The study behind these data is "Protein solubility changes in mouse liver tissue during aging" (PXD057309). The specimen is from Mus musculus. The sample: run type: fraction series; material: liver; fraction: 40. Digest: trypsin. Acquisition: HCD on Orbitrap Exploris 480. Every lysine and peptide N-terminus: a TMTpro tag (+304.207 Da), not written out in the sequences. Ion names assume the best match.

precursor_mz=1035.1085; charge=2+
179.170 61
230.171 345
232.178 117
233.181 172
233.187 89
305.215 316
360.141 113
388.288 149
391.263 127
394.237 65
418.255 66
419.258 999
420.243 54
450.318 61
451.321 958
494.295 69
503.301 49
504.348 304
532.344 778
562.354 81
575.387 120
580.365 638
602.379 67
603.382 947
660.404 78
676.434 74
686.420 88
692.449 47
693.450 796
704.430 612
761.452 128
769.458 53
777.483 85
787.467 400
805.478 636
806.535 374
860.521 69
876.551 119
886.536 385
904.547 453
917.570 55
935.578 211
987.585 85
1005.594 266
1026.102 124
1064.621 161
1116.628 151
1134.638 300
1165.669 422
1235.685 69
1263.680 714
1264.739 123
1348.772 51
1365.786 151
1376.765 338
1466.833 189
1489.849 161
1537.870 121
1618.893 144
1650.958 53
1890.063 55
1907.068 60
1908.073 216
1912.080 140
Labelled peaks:
451.321	y1 +K
580.365	y2 +E
693.450	y3 +L
806.535	y4 +I
935.578	y5 +E
1064.621	y6 +E
1165.669	y7 +T
1264.739	y8 +V
1365.786	y9 +T
1466.833	y10 +T
1537.870	y11 +A
1650.958	y12 +L
419.258	b1 +N
532.344	b2 +L
603.382	b3 +A
704.430	b4 +T
805.478	b5 +T
904.547	b6 +V
1005.594	b7 +T
1134.638	b8 +E
1263.680	b9 +E
1376.765	b10 +I
1489.849	b11 +L
1618.893	b12 +E
562.354	y2-H2O
917.570	y5-H2O
686.420	b4-H2O
787.467	b5-H2O
886.536	b6-H2O
987.585	b7-H2O
1116.628	b8-H2O
391.263	a1
504.348	a2
575.387	a3
676.434	a4
777.483	a5
876.551	a6
1235.685	a9
1348.772	a10
1026.102	prec-H2O++
360.141	int. TEE
305.215	cleaved tag
Call: NLATTVTEEILEK, probability 0.99
Mods: only the fixed ones | Elemental formula: C79[13C]14H159N17[15N]4O30 | Precursor error: +5.4 ppm | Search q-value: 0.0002 | Precursor neutral mass: 2068.202 Da | Order not shown by the fragments: none